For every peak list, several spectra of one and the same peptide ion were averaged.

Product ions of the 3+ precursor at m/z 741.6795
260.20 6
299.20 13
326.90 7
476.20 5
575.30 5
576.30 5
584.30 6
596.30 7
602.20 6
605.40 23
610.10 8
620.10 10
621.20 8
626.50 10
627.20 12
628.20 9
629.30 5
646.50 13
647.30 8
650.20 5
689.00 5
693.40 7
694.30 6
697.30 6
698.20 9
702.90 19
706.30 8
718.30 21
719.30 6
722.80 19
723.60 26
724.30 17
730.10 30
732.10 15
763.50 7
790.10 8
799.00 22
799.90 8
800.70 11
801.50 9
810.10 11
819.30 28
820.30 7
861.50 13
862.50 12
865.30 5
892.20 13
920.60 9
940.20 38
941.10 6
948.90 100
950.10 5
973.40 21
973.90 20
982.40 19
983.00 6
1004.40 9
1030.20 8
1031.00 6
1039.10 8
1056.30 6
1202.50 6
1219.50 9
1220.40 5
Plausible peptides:
* YYGGWADKDYGQTIETDIK (confident)
Mods: none
Calculated mass: 2222.0168 Da
Intensity explained: 52%
Source protein: Putative aldehyde dehydrogenase-like protein C9E9.09c (SPAC9E9.09c, O14293)
Residues: 133-151
Protein's organism: Schizosaccharomyces pombe
Order taken from the database: D7-D9, G11-Q12, T16-D17
Fragment assignments:
260.20 6 y2+
299.20 13 a2+
326.90 7 b2+
476.20 5 y4+
575.30 5 y10-H2O++
576.30 5 n/a
584.30 6 y10++
596.30 7 n/a
602.20 6 n/a
605.40 23 y5+
610.10 8 n/a
620.10 10 n/a
621.20 8 n/a
626.50 10 n/a
627.20 12 b5+
628.20 9 n/a
629.30 5 n/a
646.50 13 n/a
647.30 8 n/a
650.20 5 n/a
689.00 5 n/a
693.40 7 n/a
694.30 6 n/a
697.30 6 n/a
698.20 9 b6+
702.90 19 b12++
706.30 8 n/a
718.30 21 y6+
719.30 6 y6+ isotope
722.80 19 n/a
723.60 26 n/a
724.30 17 n/a
730.10 30 n/a
732.10 15 n/a
763.50 7 y13++
790.10 8 n/a
799.00 22 y14++
799.90 8 n/a
800.70 11 b14-H2O++
801.50 9 n/a
810.10 11 b14++
819.30 28 y7+
820.30 7 y7+ isotope
861.50 13 n/a
862.50 12 n/a
865.30 5 n/a
892.20 13 y15++
920.60 9 y16++
940.20 38 n/a
941.10 6 n/a
948.90 100 y17++
950.10 5 n/a
973.40 21 b17-H2O++
973.90 20 n/a
982.40 19 b17++
983.00 6 n/a
1004.40 9 y9+
1030.20 8 n/a
1031.00 6 n/a
1039.10 8 b18++
1056.30 6 b9+
1202.50 6 n/a
1219.50 9 b10+
1220.40 5 b10+ isotope

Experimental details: The sample was sourced from Schizosaccharomyces pombe. Fragmentation was carried out by CID. Expect fragment mass errors of up to 0.5 m/z.